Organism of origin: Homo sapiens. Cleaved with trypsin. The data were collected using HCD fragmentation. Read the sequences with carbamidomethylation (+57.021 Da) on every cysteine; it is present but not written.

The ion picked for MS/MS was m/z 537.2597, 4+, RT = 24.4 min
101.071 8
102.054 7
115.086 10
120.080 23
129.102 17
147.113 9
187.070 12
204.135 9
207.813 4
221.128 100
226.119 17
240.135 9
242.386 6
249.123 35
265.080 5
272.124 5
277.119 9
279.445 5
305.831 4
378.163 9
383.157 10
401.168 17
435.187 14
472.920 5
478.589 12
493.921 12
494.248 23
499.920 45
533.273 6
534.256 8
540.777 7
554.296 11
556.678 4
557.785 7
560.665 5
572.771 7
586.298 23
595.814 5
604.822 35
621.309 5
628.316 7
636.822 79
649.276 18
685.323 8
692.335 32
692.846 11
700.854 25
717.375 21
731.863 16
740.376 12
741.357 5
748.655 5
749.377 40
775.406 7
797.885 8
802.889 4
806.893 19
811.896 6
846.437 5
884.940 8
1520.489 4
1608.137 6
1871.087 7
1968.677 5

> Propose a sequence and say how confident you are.
TFEGVDPQTTSM(+15.99)RDVYRK
Certainty: high
Other possibilities: nothing close

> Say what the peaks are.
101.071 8 imm. Q
102.054 7 imm. E
115.086 10 unassigned
120.080 23 imm. F
129.102 17 y1-H2O
147.113 9 y1
187.070 12 int(EG)
204.135 9 unassigned
207.813 4 unassigned
221.128 100 a2
226.119 17 int(PQ)
240.135 9 unassigned
242.386 6 unassigned
249.123 35 b2
265.080 5 unassigned
272.124 5 int(GVD)
277.119 9 int(FE)
279.445 5 unassigned
305.831 4 unassigned
378.163 9 b3
383.157 10 unassigned
401.168 17 int(EGVD)
435.187 14 b4
472.920 5 unassigned
478.589 12 unassigned
493.921 12 unassigned
494.248 23 unassigned
499.920 45 y12 3+
533.273 6 unassigned
534.256 8 b5
540.777 7 unassigned
554.296 11 y9-CH4SO 2+
556.678 4 unassigned
557.785 7 unassigned
560.665 5 unassigned
572.771 7 unassigned
586.298 23 y9 2+
595.814 5 unassigned
604.822 35 y10-CH4SO 2+
621.309 5 unassigned
628.316 7 unassigned
636.822 79 y10 2+
649.276 18 unassigned
685.323 8 unassigned
692.335 32 y11-NH3 2+
692.846 11 unassigned
700.854 25 y11 2+
717.375 21 y12-CH4SO 2+
731.863 16 unassigned
740.376 12 y12-H2O 2+
741.357 5 unassigned
748.655 5 unassigned
749.377 40 y12 2+
775.406 7 unassigned
797.885 8 y13-H2O 2+
802.889 4 unassigned
806.893 19 y13 2+
811.896 6 unassigned
846.437 5 unassigned
884.940 8 y15 2+
1520.489 4 unassigned
1608.137 6 unassigned
1871.087 7 unassigned
1968.677 5 unassigned

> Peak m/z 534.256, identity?
Ion b5 is the peak at m/z 534.256: the first 5 residues (TFEGV), charge 1+.